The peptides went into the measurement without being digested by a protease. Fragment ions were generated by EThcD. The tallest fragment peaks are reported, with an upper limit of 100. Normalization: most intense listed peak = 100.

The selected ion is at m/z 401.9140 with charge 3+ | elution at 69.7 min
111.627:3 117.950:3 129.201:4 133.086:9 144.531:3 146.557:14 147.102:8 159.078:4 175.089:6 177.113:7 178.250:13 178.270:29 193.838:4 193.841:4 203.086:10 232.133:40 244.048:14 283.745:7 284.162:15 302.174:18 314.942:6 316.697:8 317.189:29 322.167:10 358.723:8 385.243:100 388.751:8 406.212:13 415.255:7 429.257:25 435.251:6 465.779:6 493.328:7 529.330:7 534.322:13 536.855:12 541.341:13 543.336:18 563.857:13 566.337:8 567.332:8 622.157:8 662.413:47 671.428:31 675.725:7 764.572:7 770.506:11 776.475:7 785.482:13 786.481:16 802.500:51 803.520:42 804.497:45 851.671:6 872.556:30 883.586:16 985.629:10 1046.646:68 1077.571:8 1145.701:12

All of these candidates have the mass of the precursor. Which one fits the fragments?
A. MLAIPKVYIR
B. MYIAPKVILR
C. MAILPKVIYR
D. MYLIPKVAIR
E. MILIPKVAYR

C
Count the b, y, c and z ions that match: 10 for A, 2 for B, 15 for C, 2 for D and 4 for E.

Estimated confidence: very high, 99%
Fragment ions: c9 = 1046.646; z5 = 662.413; c6 = 671.428; z7 = 872.556; b4 = 429.257; c5 = 543.336; c8 = 883.586; z4 = 534.322; y9^2 = 536.855; c7 = 770.506; z8 = 985.629; b2 = 203.086; z2 = 322.167; z8^2 = 493.328; z3 = 435.251; a2 = 175.089